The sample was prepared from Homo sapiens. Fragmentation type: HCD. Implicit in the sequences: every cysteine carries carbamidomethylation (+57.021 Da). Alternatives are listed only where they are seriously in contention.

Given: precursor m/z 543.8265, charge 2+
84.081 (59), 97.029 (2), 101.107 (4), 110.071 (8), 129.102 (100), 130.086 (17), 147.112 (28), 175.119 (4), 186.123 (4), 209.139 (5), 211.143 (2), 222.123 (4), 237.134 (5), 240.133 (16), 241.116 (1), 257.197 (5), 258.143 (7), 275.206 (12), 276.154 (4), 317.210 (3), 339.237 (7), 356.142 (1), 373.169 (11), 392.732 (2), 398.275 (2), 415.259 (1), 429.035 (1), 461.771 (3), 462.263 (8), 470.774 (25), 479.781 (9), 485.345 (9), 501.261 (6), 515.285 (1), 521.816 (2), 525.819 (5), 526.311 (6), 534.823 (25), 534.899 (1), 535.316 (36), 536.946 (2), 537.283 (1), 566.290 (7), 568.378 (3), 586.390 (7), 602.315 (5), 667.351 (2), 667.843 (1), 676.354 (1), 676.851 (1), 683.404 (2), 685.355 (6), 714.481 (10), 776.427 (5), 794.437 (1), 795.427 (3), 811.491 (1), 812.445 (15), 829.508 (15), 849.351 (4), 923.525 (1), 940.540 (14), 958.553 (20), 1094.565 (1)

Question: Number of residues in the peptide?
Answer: 9 residues long.

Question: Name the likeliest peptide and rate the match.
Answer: KEDKTPIKK
Est. probability: 99%

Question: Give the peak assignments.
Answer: 84.081 (Imm-K-NH3), 101.107 (a1), 129.102 (y1-H2O), 130.086 (y1-NH3), 147.112 (y1), 211.143 (int(PI)), 240.133 (b2-H2O), 241.116 (b2-NH3), 257.197 (y2-H2O), 258.143 (b2), 275.206 (y2), 339.237 (int(PIK)), 356.142 (b3-NH3), 373.169 (b3), 415.259 (y7²⁺), 461.771 (b8-H2O²⁺), 462.263 (b8-NH3²⁺), 470.774 (b8²⁺), 479.781 (y8²⁺), 485.345 (y4), 501.261 (b4), 534.823 (p-H2O²⁺), 535.316 (p-NH3²⁺), 568.378 (y5-H2O), 586.390 (y5), 602.315 (b5), 714.481 (y6), 794.437 (b7-H2O), 795.427 (b7-NH3), 811.491 (y7-H2O), 812.445 (b7), 829.508 (y7), 923.525 (b8-NH3), 940.540 (b8), 958.553 (y8)

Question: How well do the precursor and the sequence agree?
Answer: theoretical_mz=543.8295; error=-5.5 ppm.